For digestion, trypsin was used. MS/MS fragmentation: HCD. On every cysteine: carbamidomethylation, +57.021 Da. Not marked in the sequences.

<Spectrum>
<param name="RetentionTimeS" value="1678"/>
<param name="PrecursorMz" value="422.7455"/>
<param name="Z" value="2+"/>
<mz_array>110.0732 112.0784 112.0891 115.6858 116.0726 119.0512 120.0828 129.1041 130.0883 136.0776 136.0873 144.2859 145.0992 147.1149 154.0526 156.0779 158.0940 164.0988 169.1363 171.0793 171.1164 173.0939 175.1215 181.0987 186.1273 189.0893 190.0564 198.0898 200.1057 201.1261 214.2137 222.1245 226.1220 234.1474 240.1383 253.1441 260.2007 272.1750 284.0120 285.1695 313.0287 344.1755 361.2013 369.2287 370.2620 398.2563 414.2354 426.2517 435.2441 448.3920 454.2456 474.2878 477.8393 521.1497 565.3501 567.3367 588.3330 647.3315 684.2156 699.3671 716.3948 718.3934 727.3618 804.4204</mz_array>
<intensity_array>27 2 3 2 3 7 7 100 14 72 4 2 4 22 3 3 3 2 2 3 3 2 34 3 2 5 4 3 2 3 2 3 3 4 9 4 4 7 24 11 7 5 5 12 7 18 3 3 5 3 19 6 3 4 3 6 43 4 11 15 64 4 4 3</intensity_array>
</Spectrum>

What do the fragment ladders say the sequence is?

The precursor's neutral mass is 843.476 Da, given m/z 422.7455 and charge 2+.

We read the y series from the C-terminus, starting from water plus a proton (19.018):
y1 175.1215: +156.1037 = R
y2 361.2013: +186.0798 = W
y3 474.2878: +113.0865 = L/I
y4 588.3330: +114.0452 = N
y5 716.3948: +128.0618 = Q
Intact peptide (MH+) less the final y ion: 128.09 = K

Answer: the peptide is KQNIWR, with calculated mass 843.472 Da. Caveat: nothing in these steps tells L from I.

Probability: 99%
Fragment matches: y(1) +R at 175.1215; y(2) +W at 361.2013; y(3) +I at 474.2878; y(4) +N at 588.3330; y(5) +Q at 716.3948; y(1)-NH3 at 158.0940; y(2)-NH3 at 344.1755; y(5)-NH3 at 699.3671; b(2)-NH3 at 240.1383; parent-NH3^2+ at 414.2354; immonium R-NH3 at 112.0891